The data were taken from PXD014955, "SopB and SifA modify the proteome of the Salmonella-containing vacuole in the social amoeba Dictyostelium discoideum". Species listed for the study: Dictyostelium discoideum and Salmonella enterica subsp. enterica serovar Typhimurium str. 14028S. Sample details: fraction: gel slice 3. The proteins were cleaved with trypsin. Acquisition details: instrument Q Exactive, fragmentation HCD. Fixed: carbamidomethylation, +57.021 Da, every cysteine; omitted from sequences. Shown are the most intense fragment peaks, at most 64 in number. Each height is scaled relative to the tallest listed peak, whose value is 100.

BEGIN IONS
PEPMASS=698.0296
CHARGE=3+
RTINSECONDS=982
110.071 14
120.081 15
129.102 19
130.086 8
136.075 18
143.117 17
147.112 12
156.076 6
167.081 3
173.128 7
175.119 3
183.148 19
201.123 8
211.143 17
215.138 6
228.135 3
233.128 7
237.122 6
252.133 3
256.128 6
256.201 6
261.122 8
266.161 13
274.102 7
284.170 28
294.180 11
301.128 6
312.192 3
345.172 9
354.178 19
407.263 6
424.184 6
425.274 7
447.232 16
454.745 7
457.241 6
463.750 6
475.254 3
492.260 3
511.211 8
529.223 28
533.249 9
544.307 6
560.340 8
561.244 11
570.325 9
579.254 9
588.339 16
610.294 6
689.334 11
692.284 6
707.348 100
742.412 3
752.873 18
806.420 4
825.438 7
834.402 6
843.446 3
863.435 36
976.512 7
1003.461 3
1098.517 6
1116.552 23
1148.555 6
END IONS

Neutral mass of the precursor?
Neutral mass = 3 × (m/z − 1.00728) = 2091.067 Da.

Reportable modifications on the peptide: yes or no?
No modification to report.

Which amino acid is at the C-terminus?
That is lysine (K).

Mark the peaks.
110.071	imm. H
129.102	y1-H2O
130.086	y1-NH3
136.075	imm. Y
147.112	y1
183.148	a2
211.143	b2
215.138	int LT
233.128	int YP-CO
256.128	int PGT
261.122	int YP
266.161	y2-H2O
274.102	int TGD
284.170	y2
294.180	int PLT-H2O
301.128	int YH
312.192	int PLT
354.178	y5^2
407.263	b4-H2O
424.184	int PYY
425.274	b4
447.232	y3
475.254	int PLTY
529.223	int PGTTGD
560.340	a5
561.244	int PYYH
570.325	b5-H2O
588.339	b5
610.294	y4
707.348	y5
742.412	b7
752.873	y14^2
806.420	y6
825.438	b8-H2O
834.402	y15^2
863.435	y7
976.512	y8
1116.552	b11
1148.555	y10

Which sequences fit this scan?
LPLTYPGTTGDIGVPYYHK
Match probability: 0.98

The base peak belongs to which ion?
The ion y5 gives the peak at m/z 707.348; it corresponds to the last 5 residues (PYYHK), charge 1+.

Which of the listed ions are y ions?
y1, y2, y3, y4, y5, y6, y7, y8, y10, y14 and y15.